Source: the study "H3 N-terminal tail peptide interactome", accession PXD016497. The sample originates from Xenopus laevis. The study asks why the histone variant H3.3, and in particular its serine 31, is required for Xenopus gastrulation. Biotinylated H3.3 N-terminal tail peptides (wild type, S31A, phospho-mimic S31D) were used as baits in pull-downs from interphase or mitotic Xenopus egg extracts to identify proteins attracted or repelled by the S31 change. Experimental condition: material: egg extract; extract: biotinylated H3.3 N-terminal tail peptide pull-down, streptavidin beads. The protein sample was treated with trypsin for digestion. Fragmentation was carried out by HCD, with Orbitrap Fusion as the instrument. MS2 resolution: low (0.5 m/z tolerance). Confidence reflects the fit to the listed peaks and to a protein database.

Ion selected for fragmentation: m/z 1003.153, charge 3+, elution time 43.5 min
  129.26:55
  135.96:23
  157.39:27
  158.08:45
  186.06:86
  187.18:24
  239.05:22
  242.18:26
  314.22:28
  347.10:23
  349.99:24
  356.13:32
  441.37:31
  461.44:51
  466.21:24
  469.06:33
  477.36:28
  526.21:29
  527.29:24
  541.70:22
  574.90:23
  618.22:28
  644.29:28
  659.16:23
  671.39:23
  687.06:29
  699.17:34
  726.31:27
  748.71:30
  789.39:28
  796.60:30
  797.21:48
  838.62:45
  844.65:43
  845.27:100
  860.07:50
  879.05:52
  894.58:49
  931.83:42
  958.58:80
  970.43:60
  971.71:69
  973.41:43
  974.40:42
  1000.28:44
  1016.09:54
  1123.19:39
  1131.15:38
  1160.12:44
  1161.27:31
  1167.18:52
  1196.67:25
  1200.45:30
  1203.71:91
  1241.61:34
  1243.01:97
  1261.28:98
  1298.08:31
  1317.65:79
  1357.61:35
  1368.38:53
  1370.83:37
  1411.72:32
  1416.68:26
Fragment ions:
y7	845.27
y23 2+	1261.28
y22 2+	1203.71
b2	186.06
y24 2+	1317.65
y25 2+	1368.38
y24 3+	879.05
y3	461.44
a2	158.08
y21 2+	1160.12
y8	973.41
b4-H2O	356.13
y26 2+	1411.72
y14 2+	796.60
b12-NH3	1200.45
y11 2+	644.29
b14	1416.68
b7-H2O	671.39
First choice: NASTIN[Deamidated]SGSQQQAQSMSSIIKPGDDWKK
Reliability: likely
Alternatives: NASTINSGSQ[Deamidated]QQAQSMSSIIKPGDDWKK (unlikely); NASTINSGSQQQ[Deamidated]AQSMSSIIKPGDDWKK (unlikely); NASTINSGSQQ[Deamidated]QAQSMSSIIKPGDDWKK (unlikely)
Source protein: ATP-dependent RNA helicase ddx6 (ddx6, P54824)
Residues: 46-73
Neutral mass: 3006.437 Da